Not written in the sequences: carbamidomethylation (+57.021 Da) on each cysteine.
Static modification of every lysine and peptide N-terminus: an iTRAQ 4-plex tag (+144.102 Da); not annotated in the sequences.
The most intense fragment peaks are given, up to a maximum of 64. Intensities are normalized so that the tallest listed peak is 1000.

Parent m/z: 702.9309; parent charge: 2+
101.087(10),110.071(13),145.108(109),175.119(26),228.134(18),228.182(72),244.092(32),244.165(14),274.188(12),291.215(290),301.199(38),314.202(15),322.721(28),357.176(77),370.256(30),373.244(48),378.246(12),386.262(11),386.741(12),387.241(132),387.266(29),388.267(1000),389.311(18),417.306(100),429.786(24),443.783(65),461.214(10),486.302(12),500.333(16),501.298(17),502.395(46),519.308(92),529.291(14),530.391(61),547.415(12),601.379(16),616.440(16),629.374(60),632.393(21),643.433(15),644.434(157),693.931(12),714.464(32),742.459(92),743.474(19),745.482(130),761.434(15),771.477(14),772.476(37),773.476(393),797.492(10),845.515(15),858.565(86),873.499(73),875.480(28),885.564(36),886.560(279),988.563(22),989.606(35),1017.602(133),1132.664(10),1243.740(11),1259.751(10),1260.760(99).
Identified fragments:
m/z 291.215: y1
m/z 388.267: y2
m/z 519.308: y3
m/z 632.393: y4
m/z 761.434: y5
m/z 875.480: y6
m/z 988.563: y7
m/z 417.306: b1
m/z 530.391: b2
m/z 644.434: b3
m/z 773.476: b4
m/z 387.241: b4^2
m/z 886.560: b5
m/z 443.783: b5^2
m/z 1017.602: b6
m/z 274.188: y1-NH3
m/z 370.256: y2-H2O
m/z 501.298: y3-H2O
m/z 389.311: a1
m/z 502.395: a2
m/z 616.440: a3
m/z 745.482: a4
m/z 858.565: a5
m/z 989.606: a6
m/z 693.931: precursor-H2O^2
m/z 228.134: internal IN
m/z 244.092: internal NE
m/z 357.176: internal INE
m/z 145.108: cleaved tag
Proposed peptide: KINELMPK
Assignment confidence: 0.99
Chemical formula: C55[13C]9H113N14[15N]3O15S
Calculated monoisotopic mass: 1403.8536 Da
Precursor mass error: -4.5 ppm
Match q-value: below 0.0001
Organism: Mus musculus

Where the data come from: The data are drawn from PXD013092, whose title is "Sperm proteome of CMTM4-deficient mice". The sample derives from Mus musculus. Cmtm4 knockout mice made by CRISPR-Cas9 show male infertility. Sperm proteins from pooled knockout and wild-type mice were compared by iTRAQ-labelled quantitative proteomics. Recorded for this sample: material: sperm; itraq mix: Cmtm4 knockout and wild type. Protease: trypsin. The mass spectrometer used for acquisition was Q Exactive.